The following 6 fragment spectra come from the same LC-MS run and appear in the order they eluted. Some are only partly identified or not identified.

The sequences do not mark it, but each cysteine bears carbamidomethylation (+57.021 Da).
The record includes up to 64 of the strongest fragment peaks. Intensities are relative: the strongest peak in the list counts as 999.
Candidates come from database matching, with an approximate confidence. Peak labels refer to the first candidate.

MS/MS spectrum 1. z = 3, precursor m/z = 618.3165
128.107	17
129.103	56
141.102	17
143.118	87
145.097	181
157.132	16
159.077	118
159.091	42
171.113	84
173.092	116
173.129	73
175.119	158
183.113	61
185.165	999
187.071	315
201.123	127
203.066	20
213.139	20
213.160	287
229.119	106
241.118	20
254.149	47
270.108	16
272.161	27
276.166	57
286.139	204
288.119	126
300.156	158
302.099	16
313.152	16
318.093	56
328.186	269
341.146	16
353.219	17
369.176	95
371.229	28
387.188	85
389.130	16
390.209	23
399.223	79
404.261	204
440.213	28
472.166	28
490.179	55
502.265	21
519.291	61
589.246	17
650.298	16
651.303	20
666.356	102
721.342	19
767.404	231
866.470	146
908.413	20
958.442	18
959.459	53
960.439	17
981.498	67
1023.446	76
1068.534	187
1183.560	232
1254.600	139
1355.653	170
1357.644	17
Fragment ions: 185.165 = a2; 187.071 = internal DA; 213.160 = b2; 328.186 = b3; 1183.560 = y10; 767.404 = y6; 286.139 = internal DAV; 404.261 = y3; 1068.534 = y9; 145.097 = internal TA-28; 1355.653 = y12; 300.156 = internal LDA; 175.119 = y1; 866.470 = y7; 1254.600 = y11; 201.123 = internal VT; 288.119 = internal TAD; 159.077 = internal DA-28; 173.092 = internal TA; 229.119 = internal LD; 666.356 = y5; 143.118 = internal AV-28; 387.188 = internal DAVT; 171.113 = internal AV; 399.223 = b4; 173.129 = internal VT-28; 981.498 = y8; 519.291 = y4; 183.113 = internal VT-18; 276.166 = y2; 318.093 = internal DSD; 254.149 = internal AVT-18; 371.229 = a4; 272.161 = internal AVT; 502.265 = y4-17; 203.066 = internal DS; 270.108 = internal TAD-18; 389.130 = internal ADSD
Possible peptides: {"VLDAVTADSDVTFDKTR": 0.99}

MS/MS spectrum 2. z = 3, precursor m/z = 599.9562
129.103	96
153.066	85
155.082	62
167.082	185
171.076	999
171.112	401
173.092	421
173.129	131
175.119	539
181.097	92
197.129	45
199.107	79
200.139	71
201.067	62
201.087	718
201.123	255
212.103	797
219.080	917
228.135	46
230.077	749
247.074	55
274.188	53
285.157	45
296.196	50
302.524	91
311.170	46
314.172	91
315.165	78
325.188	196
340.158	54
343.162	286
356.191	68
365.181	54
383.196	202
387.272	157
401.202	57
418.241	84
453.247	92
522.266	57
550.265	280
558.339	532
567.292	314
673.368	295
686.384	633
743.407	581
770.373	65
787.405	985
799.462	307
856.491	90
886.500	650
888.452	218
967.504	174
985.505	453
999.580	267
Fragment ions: 787.405 = y7; 219.080 = a2; 175.119 = y1; 558.339 = y5; 985.505 = y9; 567.292 = internal PNLGAN; 673.368 = y6; 888.452 = y8; 325.188 = internal PNL; 967.504 = y9-18; 387.272 = y3; 453.247 = internal PNLGA; 356.191 = internal NLGA; 770.373 = y7-17; 247.074 = b2; 274.188 = y2; 285.157 = internal NLG
Possible peptides: {"DMPNLGANPTNDGNLVR": 0.99}
Another precursor seems to contribute: AELSISPDVIR, charge 2, m/z 600.33; its peaks: 201.087 = b2; 314.172 = b3; 401.202 = b4; 686.384 = y6; 886.500 = y8; 999.580 = y9

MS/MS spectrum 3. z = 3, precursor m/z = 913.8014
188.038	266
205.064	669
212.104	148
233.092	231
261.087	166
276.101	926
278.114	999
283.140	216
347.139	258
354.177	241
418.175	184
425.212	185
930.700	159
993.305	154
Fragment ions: 276.101 = b3; 205.064 = b2; 347.139 = b4; 354.177 = b5-64; 283.140 = b4-64; 425.212 = b6-64; 418.175 = b5; 212.104 = b3-64
Possible peptides: {"GM(+15.99)AAAAADHVAALDRPVSALYASPLER": 0.60}

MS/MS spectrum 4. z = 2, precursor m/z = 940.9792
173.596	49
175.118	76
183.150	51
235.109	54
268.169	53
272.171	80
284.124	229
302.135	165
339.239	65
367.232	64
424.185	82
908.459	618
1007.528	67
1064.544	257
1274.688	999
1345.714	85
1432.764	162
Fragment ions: 1274.688 = y12; 908.459 = y8; 1064.544 = y10; 284.124 = b3-18; 302.135 = b3; 1432.764 = y14; 1345.714 = y13; 175.118 = y1; 1007.528 = y9; 367.232 = internal PLGV; 235.109 = internal FS
Possible peptides: {"DSVFSAPLGVPEHAEVAR": 0.90}

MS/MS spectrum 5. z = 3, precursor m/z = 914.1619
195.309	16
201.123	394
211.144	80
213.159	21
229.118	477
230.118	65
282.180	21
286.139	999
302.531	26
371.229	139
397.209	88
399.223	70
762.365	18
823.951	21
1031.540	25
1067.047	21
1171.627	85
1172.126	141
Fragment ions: 286.139 = b3; 229.118 = b2; 201.123 = a2; 1172.126 = y22(2+)+i; 371.229 = a4; 397.209 = internal PIAD; 1171.627 = y22(2+); 211.144 = internal IP; 399.223 = b4; 282.180 = internal PIA; 213.159 = internal VL; 823.951 = y15(2+)
Possible peptides: {"DLGIPIADLADLIGGSPQHNAEVLRR": 0.60}

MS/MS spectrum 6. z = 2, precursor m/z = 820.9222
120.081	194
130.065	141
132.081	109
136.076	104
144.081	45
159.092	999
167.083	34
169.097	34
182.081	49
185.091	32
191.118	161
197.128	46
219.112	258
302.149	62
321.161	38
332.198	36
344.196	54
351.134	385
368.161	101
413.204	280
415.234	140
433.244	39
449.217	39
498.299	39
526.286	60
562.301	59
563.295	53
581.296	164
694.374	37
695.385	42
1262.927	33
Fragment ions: 159.092 = immonium W; 413.204 = internal PSLD; 219.112 = b2; 120.081 = immonium F; 581.296 = internal PAPSLD; 191.118 = a2; 415.234 = b4-18; 136.076 = immonium Y; 368.161 = y2; 526.286 = internal PSLDI; 562.301 = b5-18; 182.081 = y1; 433.244 = b4; 332.198 = b3; 167.083 = internal PS-18; 169.097 = internal PA; 185.091 = internal PS
Possible peptides: {"AFITFPAPSLDIWY": 0.90}

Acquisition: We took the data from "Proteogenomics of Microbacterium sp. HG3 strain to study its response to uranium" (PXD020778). Sample origin: Microbacterium sp. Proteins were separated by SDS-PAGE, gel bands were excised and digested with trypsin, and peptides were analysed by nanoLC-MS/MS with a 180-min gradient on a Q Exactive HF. Digestion of the proteins employed trypsin. The data come from Q Exactive HF.